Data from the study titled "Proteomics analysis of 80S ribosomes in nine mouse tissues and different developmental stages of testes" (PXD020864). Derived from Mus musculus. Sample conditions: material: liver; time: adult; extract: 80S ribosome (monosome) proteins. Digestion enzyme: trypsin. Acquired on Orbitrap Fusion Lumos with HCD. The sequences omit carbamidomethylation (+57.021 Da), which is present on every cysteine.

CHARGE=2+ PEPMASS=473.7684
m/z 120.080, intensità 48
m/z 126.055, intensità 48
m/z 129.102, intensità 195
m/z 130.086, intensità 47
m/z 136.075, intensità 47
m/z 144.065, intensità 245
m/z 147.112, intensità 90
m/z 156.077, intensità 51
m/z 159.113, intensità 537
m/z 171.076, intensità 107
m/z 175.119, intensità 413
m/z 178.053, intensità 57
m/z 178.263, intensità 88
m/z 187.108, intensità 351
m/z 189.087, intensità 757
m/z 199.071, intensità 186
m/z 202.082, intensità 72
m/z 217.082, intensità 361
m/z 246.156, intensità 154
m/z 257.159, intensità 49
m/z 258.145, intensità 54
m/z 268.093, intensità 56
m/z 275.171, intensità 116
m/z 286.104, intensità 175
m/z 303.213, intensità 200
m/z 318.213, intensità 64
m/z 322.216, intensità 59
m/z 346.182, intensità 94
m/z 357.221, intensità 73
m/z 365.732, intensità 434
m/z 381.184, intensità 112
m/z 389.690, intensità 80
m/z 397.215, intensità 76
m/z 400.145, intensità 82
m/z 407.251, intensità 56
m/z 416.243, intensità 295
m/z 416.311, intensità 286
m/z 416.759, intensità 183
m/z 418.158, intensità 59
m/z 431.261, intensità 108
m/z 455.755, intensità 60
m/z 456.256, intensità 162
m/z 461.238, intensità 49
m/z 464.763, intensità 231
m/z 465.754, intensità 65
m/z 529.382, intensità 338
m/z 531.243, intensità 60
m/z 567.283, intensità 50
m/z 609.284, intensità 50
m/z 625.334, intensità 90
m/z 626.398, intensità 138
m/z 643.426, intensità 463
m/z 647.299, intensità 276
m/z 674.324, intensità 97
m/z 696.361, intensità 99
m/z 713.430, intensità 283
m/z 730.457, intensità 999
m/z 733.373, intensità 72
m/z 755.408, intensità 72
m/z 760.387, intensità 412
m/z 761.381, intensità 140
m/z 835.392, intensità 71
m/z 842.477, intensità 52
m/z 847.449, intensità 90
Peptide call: DTSNLLKR (prob. 99%)
Modifications: none | Theoretical neutral mass: 945.5243 Da | Mass error: -2.2 ppm | Matched intensity: 50% | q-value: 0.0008 | Residues whose order the peaks leave open: D1-T2
Interpreted peaks:
m/z 120.080, intensità 48 (?)
m/z 126.055, intensità 48 (?)
m/z 129.102, intensità 195 (?)
m/z 130.086, intensità 47 (?)
m/z 136.075, intensità 47 (?)
m/z 144.065, intensità 245 (?)
m/z 147.112, intensità 90 (?)
m/z 156.077, intensità 51 (?)
m/z 159.113, intensità 537 (?)
m/z 171.076, intensità 107 (?)
m/z 175.119, intensità 413 (y1)
m/z 178.053, intensità 57 (?)
m/z 178.263, intensità 88 (?)
m/z 187.108, intensità 351 (?)
m/z 189.087, intensità 757 (a2)
m/z 199.071, intensità 186 (b2-H2O)
m/z 202.082, intensità 72 (internal SN)
m/z 217.082, intensità 361 (b2)
m/z 246.156, intensità 154 (?)
m/z 257.159, intensità 49 (?)
m/z 258.145, intensità 54 (?)
m/z 268.093, intensità 56 (?)
m/z 275.171, intensità 116 (?)
m/z 286.104, intensità 175 (b3-H2O)
m/z 303.213, intensità 200 (y2)
m/z 318.213, intensità 64 (?)
m/z 322.216, intensità 59 (y5^2)
m/z 346.182, intensità 94 (?)
m/z 357.221, intensità 73 (y6-NH3^2)
m/z 365.732, intensità 434 (y6^2)
m/z 381.184, intensità 112 (?)
m/z 389.690, intensità 80 (?)
m/z 397.215, intensità 76 (?)
m/z 400.145, intensità 82 (b4-H2O)
m/z 407.251, intensità 56 (y7-H2O^2)
m/z 416.243, intensità 295 (?)
m/z 416.311, intensità 286 (?)
m/z 416.759, intensità 183 (?)
m/z 418.158, intensità 59 (b4)
m/z 431.261, intensità 108 (?)
m/z 455.755, intensità 60 (?)
m/z 456.256, intensità 162 (?)
m/z 461.238, intensità 49 (?)
m/z 464.763, intensità 231 (parent-H2O^2)
m/z 465.754, intensità 65 (?)
m/z 529.382, intensità 338 (y4)
m/z 531.243, intensità 60 (b5)
m/z 567.283, intensità 50 (?)
m/z 609.284, intensità 50 (?)
m/z 625.334, intensità 90 (?)
m/z 626.398, intensità 138 (y5-NH3)
m/z 643.426, intensità 463 (y5)
m/z 647.299, intensità 276 (?)
m/z 674.324, intensità 97 (?)
m/z 696.361, intensità 99 (?)
m/z 713.430, intensità 283 (y6-NH3)
m/z 730.457, intensità 999 (y6)
m/z 733.373, intensità 72 (?)
m/z 755.408, intensità 72 (?)
m/z 760.387, intensità 412 (?)
m/z 761.381, intensità 140 (?)
m/z 835.392, intensità 71 (?)
m/z 842.477, intensità 52 (?)
m/z 847.449, intensità 90 (?)